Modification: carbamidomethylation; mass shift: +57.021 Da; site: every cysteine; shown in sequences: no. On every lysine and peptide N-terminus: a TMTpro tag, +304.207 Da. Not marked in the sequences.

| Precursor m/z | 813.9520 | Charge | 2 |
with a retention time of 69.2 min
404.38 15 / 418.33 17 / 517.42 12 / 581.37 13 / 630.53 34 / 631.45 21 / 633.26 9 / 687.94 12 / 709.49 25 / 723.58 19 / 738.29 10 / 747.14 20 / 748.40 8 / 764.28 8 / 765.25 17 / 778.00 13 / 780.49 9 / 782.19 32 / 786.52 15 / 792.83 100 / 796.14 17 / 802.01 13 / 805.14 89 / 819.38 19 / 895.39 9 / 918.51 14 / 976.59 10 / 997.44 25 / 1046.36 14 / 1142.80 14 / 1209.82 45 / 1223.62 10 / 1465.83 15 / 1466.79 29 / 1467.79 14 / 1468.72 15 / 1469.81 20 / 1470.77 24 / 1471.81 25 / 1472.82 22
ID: LYQVSVGQCLR (confidence 0.99)
Chemical formula: C65[13C]7H120N18[15N]2O20S; Calculated monoisotopic mass: 1625.8884 Da; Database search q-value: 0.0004; Protein: Polypeptide N-acetylgalactosaminyltransferase 11 (GALNT11, Q8NCW6); Protein positions: 570-580; Taxon: Homo sapiens; Observed mass: 1625.889 Da
Peak identities: 418.33 -> b1 | 581.37 -> b2 | 633.26 -> y5 | 709.49 -> b3 | 780.49 -> a4 | 805.14 -> parent-H2O++ | 819.38 -> y7 | 895.39 -> b5 | 918.51 -> y8 | 976.59 -> b6-H2O | 1046.36 -> y9 | 1209.82 -> y10

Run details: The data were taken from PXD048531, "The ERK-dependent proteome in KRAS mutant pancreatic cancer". This sample is of Homo sapiens origin. Sample conditions: material: cultured cells; health: pancreatic ductal adenocarcinoma (KRAS mutant); extract: total peptides (global proteome); multiplexed conditions: SCH772984 1 uM vs vehicle (DMSO), 1 h and 24 h; fraction: 16. Proteins were cut into peptides with trypsin. Mass spectrometer: Orbitrap Fusion Lumos. Fragmentation method: CID. The fragment scans are low resolution (about ±0.5 m/z).